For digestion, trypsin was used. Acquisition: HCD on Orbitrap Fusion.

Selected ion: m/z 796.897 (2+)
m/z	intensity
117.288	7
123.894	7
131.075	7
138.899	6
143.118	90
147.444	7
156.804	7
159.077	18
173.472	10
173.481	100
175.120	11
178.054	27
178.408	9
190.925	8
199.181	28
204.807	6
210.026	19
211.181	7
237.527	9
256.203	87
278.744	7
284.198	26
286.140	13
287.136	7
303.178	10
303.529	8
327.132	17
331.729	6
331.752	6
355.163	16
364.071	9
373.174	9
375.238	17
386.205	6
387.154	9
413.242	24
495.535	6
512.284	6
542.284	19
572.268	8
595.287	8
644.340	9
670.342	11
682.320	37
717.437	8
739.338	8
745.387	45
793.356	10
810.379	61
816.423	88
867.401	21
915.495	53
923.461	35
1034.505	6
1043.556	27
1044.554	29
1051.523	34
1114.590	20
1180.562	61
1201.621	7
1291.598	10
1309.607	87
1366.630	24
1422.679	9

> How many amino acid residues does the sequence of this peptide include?
Residues: 12.

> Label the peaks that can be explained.
a1+ at 143.118, y1+ at 175.120, a2+ at 256.203, b2+ at 284.198, y2+ at 303.178, int(EEQ) at 387.154, b3+ at 413.242, b4+ at 542.284, y4+ at 595.287, b5+ at 670.342, y5+ at 682.320, y6-NH3+ at 793.356, y6+ at 810.379, y7+ at 923.461, y8-NH3+ at 1034.505, y8+ at 1051.523, y9+ at 1180.562, y10-H2O+ at 1291.598, y10+ at 1309.607, y11+ at 1422.679

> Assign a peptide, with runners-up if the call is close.
(+57.02)-IIEEQIQSYEQR [fairly confident]

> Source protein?
ATP synthase subunit alpha (atpA, Q72E02), residues 11 to 22.

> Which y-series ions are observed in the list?
y1, y2, y4, y5, y6, y7, y8, y9, y10 and y11.

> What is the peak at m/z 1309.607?
The ion y10+ gives the peak at m/z 1309.607; it corresponds to the last 10 residues (EEQIQSYEQR), charge 1+.

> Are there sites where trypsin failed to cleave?
No, none.